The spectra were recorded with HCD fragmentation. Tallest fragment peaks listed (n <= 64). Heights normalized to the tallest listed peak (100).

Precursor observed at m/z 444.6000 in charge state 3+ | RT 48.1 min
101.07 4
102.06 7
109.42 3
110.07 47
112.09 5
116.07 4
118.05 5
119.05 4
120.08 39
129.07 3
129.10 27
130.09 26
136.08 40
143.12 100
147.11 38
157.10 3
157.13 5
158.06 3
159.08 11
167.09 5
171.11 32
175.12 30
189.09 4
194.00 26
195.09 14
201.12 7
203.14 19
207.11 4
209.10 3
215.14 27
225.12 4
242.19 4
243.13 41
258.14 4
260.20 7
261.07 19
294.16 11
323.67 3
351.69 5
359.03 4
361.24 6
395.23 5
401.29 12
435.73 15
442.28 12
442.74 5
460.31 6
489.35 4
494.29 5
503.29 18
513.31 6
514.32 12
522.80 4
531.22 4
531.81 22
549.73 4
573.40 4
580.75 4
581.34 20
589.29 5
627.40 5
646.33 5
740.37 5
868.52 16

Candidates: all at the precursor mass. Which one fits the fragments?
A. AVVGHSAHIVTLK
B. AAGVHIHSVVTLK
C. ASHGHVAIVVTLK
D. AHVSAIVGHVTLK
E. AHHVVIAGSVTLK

Choice A (AVVGHSAHIVTLK).

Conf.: near certain, 99%
Marked peaks:
110.07: immonium H
129.10: y1-H2O
130.09: y1-NH3
143.12: a2
147.11: y1
157.10: internal-VG
159.08: internal-SA
167.09: internal-GH-CO
171.11: b2
195.09: internal-GH
201.12: internal-VT
209.10: internal-AH
215.14: internal-TL
242.19: a3
260.20: y2
294.16: internal-VGH
361.24: y3
460.31: y4
494.29: y9-H2O(2+)
503.29: y9(2+)
522.80: y10-H2O(2+)
531.81: y10(2+)
573.40: y5
581.34: y11(2+)
868.52: y8